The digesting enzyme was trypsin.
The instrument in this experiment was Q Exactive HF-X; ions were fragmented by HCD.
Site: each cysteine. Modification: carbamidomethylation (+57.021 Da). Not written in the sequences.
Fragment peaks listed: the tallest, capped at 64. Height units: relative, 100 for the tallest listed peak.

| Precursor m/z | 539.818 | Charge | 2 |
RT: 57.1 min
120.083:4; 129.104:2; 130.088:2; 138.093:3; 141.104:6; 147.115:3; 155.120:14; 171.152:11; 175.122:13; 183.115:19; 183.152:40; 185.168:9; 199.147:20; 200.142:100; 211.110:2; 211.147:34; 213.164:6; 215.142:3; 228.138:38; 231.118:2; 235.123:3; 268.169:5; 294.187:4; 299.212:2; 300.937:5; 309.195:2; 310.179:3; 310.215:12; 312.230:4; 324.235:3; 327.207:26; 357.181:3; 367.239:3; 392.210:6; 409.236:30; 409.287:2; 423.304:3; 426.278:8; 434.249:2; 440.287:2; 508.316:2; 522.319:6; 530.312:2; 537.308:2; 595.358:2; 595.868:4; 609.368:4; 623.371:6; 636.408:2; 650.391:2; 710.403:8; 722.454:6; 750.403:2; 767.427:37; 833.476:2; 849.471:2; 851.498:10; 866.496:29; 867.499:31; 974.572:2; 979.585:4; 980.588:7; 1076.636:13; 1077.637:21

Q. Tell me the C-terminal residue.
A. K, that is, lysine.

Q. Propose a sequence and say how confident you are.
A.
  NLEITTLFK (almost certain, 99%)

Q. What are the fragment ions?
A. imm F 120.083 | y1-H2O 129.104 | y1-NH3 130.088 | y1 147.115 | a2 200.142 | b2-NH3 211.110 | b2 228.138 | y2 294.187 | b3 357.181 | y4 508.316 | y5 609.368 | y6 722.454 | y7 851.498
Another precursor seems to contribute: NLVVLPIVGSTIPHR (3+, m/z 539.00): y1 175.122 | b3 327.207 | y3 409.236 | b4 426.278 | y4 522.319 | y5 623.371 | y6 710.403 | y7 767.427 | y8 866.496 | y9 979.585 | y10 1076.636